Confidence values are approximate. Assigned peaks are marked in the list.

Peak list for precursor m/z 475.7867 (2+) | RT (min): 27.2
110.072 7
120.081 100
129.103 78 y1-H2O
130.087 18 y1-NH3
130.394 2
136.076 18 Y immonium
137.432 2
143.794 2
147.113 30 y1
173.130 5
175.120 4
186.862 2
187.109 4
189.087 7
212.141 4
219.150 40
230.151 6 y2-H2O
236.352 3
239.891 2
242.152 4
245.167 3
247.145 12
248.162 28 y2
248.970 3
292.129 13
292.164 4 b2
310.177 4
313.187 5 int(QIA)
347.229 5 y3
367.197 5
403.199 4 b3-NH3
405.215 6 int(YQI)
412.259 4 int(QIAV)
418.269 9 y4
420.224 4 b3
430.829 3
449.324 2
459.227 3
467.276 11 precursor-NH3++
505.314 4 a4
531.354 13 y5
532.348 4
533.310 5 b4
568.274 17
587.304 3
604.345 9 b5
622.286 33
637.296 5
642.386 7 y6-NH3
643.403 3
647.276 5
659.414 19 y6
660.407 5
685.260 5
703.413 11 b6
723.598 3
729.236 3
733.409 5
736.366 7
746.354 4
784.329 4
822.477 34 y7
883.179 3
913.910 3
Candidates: {"KYQIAVTK": "98%"}
Modifications: none
Formula: C44H75N11O12
Theoretical neutral mass: 949.5597 Da
Precursor error: -0.9 ppm

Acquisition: The sample was taken from Homo sapiens. Protease: trypsin. Tandem mass spectra were obtained by HCD.